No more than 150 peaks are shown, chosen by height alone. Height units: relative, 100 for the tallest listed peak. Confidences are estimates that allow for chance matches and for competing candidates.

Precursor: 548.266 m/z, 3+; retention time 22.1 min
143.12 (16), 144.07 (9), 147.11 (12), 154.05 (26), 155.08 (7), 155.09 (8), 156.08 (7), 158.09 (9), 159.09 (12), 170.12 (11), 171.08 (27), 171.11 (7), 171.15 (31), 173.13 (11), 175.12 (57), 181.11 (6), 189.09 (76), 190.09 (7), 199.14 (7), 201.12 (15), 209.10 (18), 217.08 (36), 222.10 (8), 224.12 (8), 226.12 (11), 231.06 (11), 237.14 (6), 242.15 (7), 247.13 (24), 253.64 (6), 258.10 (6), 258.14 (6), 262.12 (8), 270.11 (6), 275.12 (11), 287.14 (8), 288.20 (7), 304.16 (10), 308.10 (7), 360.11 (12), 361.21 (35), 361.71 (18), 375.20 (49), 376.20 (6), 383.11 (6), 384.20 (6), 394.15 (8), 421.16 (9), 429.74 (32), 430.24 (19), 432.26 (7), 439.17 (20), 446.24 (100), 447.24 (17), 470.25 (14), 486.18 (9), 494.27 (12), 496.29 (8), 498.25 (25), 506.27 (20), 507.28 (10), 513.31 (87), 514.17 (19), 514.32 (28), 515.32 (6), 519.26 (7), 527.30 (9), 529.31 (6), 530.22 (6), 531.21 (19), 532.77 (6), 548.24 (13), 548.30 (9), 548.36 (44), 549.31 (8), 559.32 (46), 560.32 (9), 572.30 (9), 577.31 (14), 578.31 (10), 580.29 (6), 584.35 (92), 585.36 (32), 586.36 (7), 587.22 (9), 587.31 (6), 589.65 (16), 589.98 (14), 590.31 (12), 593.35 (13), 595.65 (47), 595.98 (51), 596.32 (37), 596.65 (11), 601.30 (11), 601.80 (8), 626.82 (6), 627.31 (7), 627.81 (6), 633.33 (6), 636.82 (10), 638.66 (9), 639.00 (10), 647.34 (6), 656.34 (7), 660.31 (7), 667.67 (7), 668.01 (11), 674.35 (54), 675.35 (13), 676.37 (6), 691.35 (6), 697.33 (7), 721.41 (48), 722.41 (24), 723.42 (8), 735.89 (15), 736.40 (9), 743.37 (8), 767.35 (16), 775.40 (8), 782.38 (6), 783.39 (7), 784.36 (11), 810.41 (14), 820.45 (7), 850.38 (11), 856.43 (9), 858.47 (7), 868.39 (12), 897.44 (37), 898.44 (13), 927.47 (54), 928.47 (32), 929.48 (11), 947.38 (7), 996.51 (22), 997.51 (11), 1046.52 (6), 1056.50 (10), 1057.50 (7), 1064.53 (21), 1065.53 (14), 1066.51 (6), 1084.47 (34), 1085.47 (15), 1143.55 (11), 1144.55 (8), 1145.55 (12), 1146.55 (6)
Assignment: GGFVHPGDTTDLAAER
Probability correct: 99%
Other possibilities: none close
Modified residues: none
Molecular formula: C70H107N21O25
Explained intensity: 23%
Order not fixed by the main ion series: G1-F3, V4-H5, P6-D8
Peak assignments: 158.09 y1-NH3; 175.12 y1; 262.12 b3; 270.11 internal PGD; 287.14 y2-NH3; 304.16 y2; 375.20 y3; 376.20 y3 M+1; 384.20 internal FVH; 446.24 y4; 447.24 y4 M+1; 470.25 a5; 498.25 b5; 559.32 y5; 560.32 y5 M+1; 656.34 y6-H2O; 674.35 y6; 675.35 y6 M+1; 767.35 b8; 775.40 y7; 850.38 b9-H2O; 868.39 b9; 1084.47 b11; 1085.47 b11 M+1; 1145.55 y11; 1146.55 y11 M+1

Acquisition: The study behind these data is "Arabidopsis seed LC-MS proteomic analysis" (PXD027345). Taxon: Arabidopsis thaliana. Proteins were digested with trypsin. Instrument: Q Exactive HF, HCD.